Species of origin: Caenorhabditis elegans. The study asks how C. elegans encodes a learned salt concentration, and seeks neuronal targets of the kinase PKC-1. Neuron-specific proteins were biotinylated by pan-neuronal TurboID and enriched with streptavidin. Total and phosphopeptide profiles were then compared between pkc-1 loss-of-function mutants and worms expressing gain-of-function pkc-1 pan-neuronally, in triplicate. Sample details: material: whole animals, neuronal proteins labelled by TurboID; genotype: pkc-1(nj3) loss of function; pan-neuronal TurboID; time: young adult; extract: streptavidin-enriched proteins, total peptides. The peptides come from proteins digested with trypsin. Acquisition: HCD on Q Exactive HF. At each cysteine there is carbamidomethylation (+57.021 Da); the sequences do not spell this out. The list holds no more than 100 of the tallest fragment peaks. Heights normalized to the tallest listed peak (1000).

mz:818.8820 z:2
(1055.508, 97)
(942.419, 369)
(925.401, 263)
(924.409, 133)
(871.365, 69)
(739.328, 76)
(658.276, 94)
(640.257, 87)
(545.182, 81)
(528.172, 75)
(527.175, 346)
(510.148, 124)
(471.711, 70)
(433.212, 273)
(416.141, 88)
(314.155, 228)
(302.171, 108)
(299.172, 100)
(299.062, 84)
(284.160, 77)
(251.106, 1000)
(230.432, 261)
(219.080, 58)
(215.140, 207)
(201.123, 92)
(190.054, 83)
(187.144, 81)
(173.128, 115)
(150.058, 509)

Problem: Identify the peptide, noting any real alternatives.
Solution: EADNDIVNAIMSLTM
Confidence: 99%

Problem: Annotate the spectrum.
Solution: 251.106 y(2); 150.058 y(1); 942.419 b(9); 527.175 b(5)-H2O; 433.212 y(4)-H2O; 925.401 b(9)-NH3; 215.140 LT internal; 924.409 b(9)-H2O; 173.128 SL-CO internal; 302.171 SLT internal; 299.172 NAI internal; 1055.508 b(10); 658.276 b(6); 201.123 SL internal; 416.141 ADND internal; 640.257 b(6)-H2O; 187.144 LT-CO internal; 545.182 b(5); 284.160 SLT-H2O internal; 739.328 b(7)-H2O; 871.365 b(8); 219.080 MS internal